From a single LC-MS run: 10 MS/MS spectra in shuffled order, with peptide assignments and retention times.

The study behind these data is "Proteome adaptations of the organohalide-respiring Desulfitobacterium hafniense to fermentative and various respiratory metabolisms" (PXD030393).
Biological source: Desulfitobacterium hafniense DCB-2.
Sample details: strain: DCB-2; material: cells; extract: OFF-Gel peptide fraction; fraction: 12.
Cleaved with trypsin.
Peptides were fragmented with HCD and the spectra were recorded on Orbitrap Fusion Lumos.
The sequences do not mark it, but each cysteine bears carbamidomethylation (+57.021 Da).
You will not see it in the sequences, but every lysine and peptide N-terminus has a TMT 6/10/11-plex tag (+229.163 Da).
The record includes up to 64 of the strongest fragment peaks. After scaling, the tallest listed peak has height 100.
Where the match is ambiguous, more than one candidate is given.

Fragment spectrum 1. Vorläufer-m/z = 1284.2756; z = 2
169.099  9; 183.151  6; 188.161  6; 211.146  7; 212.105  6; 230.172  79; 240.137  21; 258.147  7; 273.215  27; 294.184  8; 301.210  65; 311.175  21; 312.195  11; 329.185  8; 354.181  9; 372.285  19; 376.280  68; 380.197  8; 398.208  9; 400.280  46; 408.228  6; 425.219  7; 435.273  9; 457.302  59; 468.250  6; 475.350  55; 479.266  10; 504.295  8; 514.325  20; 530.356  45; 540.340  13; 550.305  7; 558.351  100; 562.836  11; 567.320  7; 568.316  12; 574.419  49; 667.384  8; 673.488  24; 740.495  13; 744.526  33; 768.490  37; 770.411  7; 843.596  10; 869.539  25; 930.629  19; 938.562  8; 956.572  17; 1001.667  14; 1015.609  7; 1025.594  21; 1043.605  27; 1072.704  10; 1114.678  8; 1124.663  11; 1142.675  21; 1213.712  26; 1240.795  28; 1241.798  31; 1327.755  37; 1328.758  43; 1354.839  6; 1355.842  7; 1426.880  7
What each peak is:
- y1+, 376.280
- y2+, 475.350
- y3+, 574.419
- y4+, 673.488
- y5+, 744.526
- y6+, 843.596
- y7+, 930.629
- y8+, 1001.667
- y9+, 1072.704
- y11+, 1240.795
- y12+, 1354.839
- b1+, 301.210
- b2+, 400.280
- b3+, 457.302
- b4+, 558.351
- b6+, 768.490
- b7+, 869.539
- b8+, 956.572
- b9+, 1043.605
- b10+, 1142.675
- b11+, 1213.712
- b12+, 1327.755
- b4-H2O+, 540.340
- b8-H2O+, 938.562
- b9-H2O+, 1025.594
- b10-H2O+, 1124.663
- a1+, 273.215
- a2+, 372.285
- a4+, 530.356
- a6+, 740.495
- a9+, 1015.609
- a10+, 1114.678
- PA internal, 169.099
- PL-CO internal, 183.151
- PL internal, 211.146
- NP internal, 212.105
- PAA internal, 240.137
- VGT internal, 258.147
- TPL-H2O internal, 294.184
- PAAA internal, 311.175
- TPL internal, 312.195
- AASV internal, 329.185
- ANPA internal, 354.181
- PAAAS internal, 398.208
- tag ion, 230.172
- y11+ 13C, 1241.798
- b12+ 13C, 1328.758
- y12+ 13C, 1355.842
Sequence: AVGTPLTSSVANPAAASVAVVVK (secure)
RT: 105.6 min

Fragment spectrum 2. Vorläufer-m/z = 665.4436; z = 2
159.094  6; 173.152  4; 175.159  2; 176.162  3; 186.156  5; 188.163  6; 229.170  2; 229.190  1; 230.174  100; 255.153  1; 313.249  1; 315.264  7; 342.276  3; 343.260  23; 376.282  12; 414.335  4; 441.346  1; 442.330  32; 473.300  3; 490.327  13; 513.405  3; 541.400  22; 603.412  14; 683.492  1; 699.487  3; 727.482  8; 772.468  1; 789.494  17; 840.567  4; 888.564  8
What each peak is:
- y1+, 376.282
- y2+, 490.327
- y3+, 603.412
- y4+, 789.494
- y5+, 888.564
- b1+, 343.260
- b2+, 442.330
- b3+, 541.400
- b4+, 727.482
- b5+, 840.567
- y2-NH3+, 473.300
- y4-NH3+, 772.468
- a1+, 315.264
- a2+, 414.335
- a3+, 513.405
- a4+, 699.487
- imm. W, 159.094
- tag ion, 230.174
Sequence: IVVWLNK (secure)
RT: 105.3 min

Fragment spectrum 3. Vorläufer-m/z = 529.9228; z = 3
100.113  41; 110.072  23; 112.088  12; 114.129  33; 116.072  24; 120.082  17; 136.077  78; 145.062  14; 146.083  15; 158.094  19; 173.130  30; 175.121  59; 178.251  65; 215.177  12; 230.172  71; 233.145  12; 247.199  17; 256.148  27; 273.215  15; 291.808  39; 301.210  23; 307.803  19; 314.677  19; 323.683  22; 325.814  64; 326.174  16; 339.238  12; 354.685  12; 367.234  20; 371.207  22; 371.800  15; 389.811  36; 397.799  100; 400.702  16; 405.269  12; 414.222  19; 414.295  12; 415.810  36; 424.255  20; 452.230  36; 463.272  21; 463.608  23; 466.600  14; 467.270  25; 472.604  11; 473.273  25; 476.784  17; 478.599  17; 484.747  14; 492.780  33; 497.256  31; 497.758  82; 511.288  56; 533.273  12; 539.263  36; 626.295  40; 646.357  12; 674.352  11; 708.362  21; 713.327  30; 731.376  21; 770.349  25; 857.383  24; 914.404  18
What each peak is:
- y1+, 175.121
- y4+, 452.230
- y5+, 539.263
- y6+, 626.295
- y7+, 713.327
- y8+, 770.349
- y9+, 857.383
- y10+, 914.404
- b1+, 367.234
- b2+, 424.255
- b3+, 511.288
- b3++, 256.148
- b4+, 674.352
- b5+, 731.376
- y1-NH3+, 158.094
- b6-H2O++, 400.702
- a1+, 339.238
- a4+, 646.357
- imm. H, 110.072
- imm. R-NH3, 112.088
- imm. Y, 136.077
- tag ion, 230.172
Sequence: HGSYGSGSSSGGYR (secure)
RT: 38.7 min

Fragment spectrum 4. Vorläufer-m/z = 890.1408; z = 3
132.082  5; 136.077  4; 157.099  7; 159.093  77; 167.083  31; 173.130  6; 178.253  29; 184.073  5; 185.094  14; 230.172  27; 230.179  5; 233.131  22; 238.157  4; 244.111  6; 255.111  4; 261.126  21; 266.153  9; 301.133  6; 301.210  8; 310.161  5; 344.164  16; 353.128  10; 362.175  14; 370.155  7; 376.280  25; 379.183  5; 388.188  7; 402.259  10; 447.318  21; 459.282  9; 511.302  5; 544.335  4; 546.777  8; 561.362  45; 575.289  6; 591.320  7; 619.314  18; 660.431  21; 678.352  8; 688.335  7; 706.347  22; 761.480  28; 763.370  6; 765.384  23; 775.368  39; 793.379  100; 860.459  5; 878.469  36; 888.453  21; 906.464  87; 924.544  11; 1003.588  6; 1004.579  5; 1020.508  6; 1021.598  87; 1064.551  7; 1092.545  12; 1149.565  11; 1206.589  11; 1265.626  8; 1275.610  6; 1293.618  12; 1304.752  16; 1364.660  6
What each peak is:
- y1+, 376.280
- y2+, 447.318
- y3+, 561.362
- y4+, 660.431
- y5+, 761.480
- y6+, 924.544
- y7+, 1021.598
- y7++, 511.302
- y10+, 1304.752
- b1+, 301.210
- b2+, 402.259
- b3+, 459.282
- b4+, 619.314
- b5+, 706.347
- b6+, 793.379
- b7+, 906.464
- b8+, 1092.545
- b9+, 1149.565
- b10+, 1206.589
- b11+, 1293.618
- b12+, 1364.660
- y3-NH3+, 544.335
- y7-H2O+, 1003.588
- y7-NH3+, 1004.579
- b5-H2O+, 688.335
- b6-H2O+, 775.368
- b7-H2O+, 888.453
- b11-H2O+, 1275.610
- a4+, 591.320
- a5+, 678.352
- a6+, 765.384
- a7+, 878.469
- a8+, 1064.551
- a11+, 1265.626
- PS-CO internal, 157.099
- PS-H2O internal, 167.083
- PS internal, 185.094
- PY-CO internal, 233.131
- WG internal, 244.111
- PY internal, 261.126
- WGG internal, 301.133
- PYT-H2O internal, 344.164
- PYT internal, 362.175
- PYTVN internal, 575.289
- imm. Y, 136.077
- imm. W, 159.093
- tag ion, 230.172
Sequence: ATGCSSIWGGSAPSVPYTVNAK (secure)
RT: 95.1 min

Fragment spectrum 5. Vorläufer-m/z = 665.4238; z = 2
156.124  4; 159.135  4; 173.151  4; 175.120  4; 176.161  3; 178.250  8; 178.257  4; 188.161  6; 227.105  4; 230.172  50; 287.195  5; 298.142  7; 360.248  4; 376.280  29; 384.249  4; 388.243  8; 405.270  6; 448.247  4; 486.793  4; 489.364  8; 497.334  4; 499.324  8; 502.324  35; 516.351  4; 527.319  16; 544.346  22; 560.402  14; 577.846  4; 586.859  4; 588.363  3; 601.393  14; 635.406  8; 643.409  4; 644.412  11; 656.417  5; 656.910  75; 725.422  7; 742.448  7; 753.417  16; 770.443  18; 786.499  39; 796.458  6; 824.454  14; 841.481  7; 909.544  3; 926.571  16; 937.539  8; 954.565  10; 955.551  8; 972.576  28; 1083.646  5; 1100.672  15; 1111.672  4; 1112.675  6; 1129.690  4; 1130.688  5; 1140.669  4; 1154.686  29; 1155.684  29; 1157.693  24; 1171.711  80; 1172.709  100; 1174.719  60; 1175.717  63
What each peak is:
- y1+, 376.280
- y2+, 489.364
- y3+, 560.402
- y5+, 786.499
- b1+, 287.195
- b2+, 388.243
- b3+, 544.346
- b5+, 770.443
- b6+, 841.481
- b7+, 954.565
- b3-NH3+, 527.319
- b5-NH3+, 753.417
- b6-NH3+, 824.454
- b7-NH3+, 937.539
- a2+, 360.248
- a3+, 516.351
- a5+, 742.448
- a7+, 926.571
- parent-H2O++, 656.417
- parent-NH3++, 656.910
- PEA internal, 298.142
- tag ion, 230.172
Sequence: GTRPEAIK (secure)
RT: 52.8 min

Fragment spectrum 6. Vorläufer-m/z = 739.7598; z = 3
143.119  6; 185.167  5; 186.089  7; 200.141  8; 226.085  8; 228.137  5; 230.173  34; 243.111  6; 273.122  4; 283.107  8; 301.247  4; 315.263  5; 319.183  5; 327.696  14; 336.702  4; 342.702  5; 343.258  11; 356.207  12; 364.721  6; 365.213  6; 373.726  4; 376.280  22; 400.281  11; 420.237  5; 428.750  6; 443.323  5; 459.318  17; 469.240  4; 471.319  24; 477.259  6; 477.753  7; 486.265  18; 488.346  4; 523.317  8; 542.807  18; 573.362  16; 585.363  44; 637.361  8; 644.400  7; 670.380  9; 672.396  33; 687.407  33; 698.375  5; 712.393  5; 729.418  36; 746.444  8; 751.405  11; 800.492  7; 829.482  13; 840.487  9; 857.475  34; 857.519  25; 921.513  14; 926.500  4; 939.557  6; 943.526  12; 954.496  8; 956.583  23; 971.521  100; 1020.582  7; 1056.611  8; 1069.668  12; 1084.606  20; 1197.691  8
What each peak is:
- y1+, 376.280
- y2+, 523.317
- y3+, 637.361
- y3++, 319.183
- y4+, 751.405
- y6+, 921.513
- y7+, 1020.582
- b1+, 343.258
- b2+, 400.281
- b3+, 471.319
- b4+, 585.363
- b5+, 672.396
- b6+, 729.418
- b7+, 857.475
- b8+, 971.521
- b9+, 1084.606
- b10+, 1197.691
- y2-CH4SO+, 459.318
- y3-CH4SO+, 573.362
- y4-CH4SO+, 687.407
- y5-CH4SO+, 800.492
- y6-CH4SO+, 857.519
- y7-CH4SO+, 956.583
- y8-CH4SO+, 1069.668
- b6-NH3+, 712.393
- b8-NH3+, 954.496
- a1+, 315.263
- a3+, 443.323
- a5+, 644.400
- a7+, 829.482
- a8+, 943.526
- a9+, 1056.611
- AN internal, 186.089
- NI-CO internal, 200.141
- NI internal, 228.137
- QN internal, 243.111
- ANS internal, 273.122
- tag ion, 230.173
Sequence: IGANSGQNILVGINNM(ox)K (secure)
RT: 91.3 min

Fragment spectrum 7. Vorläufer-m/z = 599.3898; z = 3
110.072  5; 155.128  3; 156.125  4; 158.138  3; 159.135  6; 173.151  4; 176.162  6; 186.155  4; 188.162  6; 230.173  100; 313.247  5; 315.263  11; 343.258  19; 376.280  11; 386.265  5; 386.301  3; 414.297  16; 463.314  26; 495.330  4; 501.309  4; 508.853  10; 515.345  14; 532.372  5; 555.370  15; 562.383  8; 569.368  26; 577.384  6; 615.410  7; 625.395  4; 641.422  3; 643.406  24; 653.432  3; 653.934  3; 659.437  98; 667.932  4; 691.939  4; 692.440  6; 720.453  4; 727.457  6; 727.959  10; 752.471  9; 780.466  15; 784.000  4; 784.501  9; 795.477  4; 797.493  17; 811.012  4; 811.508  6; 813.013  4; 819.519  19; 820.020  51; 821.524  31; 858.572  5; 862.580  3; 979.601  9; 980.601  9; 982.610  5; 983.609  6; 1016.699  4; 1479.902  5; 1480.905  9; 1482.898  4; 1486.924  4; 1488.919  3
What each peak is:
- y1+, 376.280
- y2+, 463.314
- y3+, 562.383
- y4+, 659.437
- y5+, 1016.699
- y5++, 508.853
- y6++, 577.384
- y8++, 691.939
- y9++, 727.457
- b1+, 343.258
- b2+, 414.297
- b3+, 515.345
- b4+, 643.406
- b5+, 780.466
- b6++, 569.368
- y4-H2O+, 641.422
- b4-H2O+, 625.395
- a1+, 315.263
- a2+, 386.301
- a4+, 615.410
- a5+, 752.471
- HK internal, 495.330
- imm. H, 110.072
- tag ion, 230.173
- y8++ 13C, 692.440
- y9++ 13C, 727.959
Sequence: LATQHKPVSK (secure)
RT: 56.6 min

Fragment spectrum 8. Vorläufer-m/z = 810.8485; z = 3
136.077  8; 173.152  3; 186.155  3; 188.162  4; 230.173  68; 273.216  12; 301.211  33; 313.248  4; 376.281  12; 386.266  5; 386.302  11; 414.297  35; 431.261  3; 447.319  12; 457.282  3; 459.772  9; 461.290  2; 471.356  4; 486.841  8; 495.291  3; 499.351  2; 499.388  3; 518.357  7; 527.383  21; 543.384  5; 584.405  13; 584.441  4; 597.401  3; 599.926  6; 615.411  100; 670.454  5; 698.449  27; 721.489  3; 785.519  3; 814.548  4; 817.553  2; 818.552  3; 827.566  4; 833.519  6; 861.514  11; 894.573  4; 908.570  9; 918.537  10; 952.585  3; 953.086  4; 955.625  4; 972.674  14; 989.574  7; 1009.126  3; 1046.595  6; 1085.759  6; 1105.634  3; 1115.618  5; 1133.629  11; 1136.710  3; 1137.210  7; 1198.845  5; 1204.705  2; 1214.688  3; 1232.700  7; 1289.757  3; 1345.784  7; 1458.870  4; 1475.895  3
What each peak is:
- y1+, 376.281
- y2+, 447.319
- y3+, 518.357
- y4+, 615.411
- y5+, 972.674
- y5++, 486.841
- y6+, 1085.759
- y6++, 543.384
- y7+, 1198.845
- y7++, 599.926
- y10++, 721.489
- y12++, 785.519
- y15++, 952.585
- y16++, 1009.126
- b1+, 301.211
- b2+, 414.297
- b3+, 527.383
- b4+, 584.405
- b5+, 698.449
- b6+, 861.514
- b7+, 918.537
- b8+, 989.574
- b9+, 1046.595
- b10+, 1133.629
- b11+, 1232.700
- b12+, 1345.784
- b13+, 1458.870
- b14++, 908.570
- y4-H2O+, 597.401
- b10-H2O+, 1115.618
- b11-H2O+, 1214.688
- a1+, 273.216
- a2+, 386.302
- a3+, 499.388
- a5+, 670.454
- a6+, 833.519
- a10+, 1105.634
- a11+, 1204.705
- LK internal, 471.356
- LLK internal, 584.441
- imm. Y, 136.077
- tag ion, 230.173
- y15++ 13C, 953.086
Sequence: AILGNYGAGSVLLKPAAK (secure)
RT: 98.8 min

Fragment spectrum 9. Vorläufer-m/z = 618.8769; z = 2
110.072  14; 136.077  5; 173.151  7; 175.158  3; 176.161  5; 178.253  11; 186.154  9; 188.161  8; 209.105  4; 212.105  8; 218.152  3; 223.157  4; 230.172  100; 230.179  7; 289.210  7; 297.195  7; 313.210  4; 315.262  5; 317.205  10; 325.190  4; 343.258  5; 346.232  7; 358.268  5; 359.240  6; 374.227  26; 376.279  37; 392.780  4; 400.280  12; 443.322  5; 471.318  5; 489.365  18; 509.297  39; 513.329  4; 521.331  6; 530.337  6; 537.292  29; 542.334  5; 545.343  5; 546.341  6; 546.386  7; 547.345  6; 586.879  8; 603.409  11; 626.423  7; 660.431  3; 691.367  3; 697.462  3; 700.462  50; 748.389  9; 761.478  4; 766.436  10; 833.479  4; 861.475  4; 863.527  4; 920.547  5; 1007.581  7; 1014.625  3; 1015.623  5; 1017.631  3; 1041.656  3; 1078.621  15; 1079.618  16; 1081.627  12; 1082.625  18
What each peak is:
- y1+, 376.279
- y2+, 489.365
- y3+, 546.386
- y4+, 603.409
- y5+, 700.462
- y6+, 863.527
- y7+, 920.547
- b1+, 317.205
- b2+, 374.227
- b3+, 537.292
- b5+, 691.367
- b6+, 748.389
- b7+, 861.475
- y1-H2O+, 358.268
- a1+, 289.210
- a2+, 346.232
- a3+, 509.297
- a7+, 833.479
- PGG internal, 212.105
- PGGL internal, 325.190
- imm. Y, 136.077
- tag ion, 230.172
Sequence: SGYPGGLK (secure)
RT: 66.8 min

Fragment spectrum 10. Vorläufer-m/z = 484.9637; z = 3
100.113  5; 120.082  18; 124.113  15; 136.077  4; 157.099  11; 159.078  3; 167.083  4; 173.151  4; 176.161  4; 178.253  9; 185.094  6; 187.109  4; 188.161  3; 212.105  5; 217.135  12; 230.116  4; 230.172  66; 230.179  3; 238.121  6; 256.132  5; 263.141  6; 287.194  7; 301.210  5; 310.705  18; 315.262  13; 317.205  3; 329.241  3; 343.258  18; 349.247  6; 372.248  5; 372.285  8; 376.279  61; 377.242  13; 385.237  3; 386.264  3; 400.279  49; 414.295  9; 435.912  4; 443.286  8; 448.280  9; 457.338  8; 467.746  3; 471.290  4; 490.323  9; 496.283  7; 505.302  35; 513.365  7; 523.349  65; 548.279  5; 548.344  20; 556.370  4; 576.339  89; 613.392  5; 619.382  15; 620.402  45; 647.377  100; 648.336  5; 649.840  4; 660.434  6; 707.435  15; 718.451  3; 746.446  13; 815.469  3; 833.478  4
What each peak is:
- y1+, 376.279
- y2+, 523.349
- y3+, 620.402
- y3++, 310.705
- y4+, 707.435
- b1+, 377.242
- b2+, 448.280
- b3+, 505.302
- b4+, 576.339
- b5+, 647.377
- b6+, 746.446
- b7+, 833.478
- b7-H2O+, 815.469
- a1+, 349.247
- a4+, 548.344
- a5+, 619.382
- a6+, 718.451
- SP-CO internal, 157.099
- SP-H2O internal, 167.083
- SP internal, 185.094
- VS internal, 187.109
- imm. F, 120.082
- tag ion, 230.172
Sequence: FAGAAVSPFK (secure)
RT: 92.4 min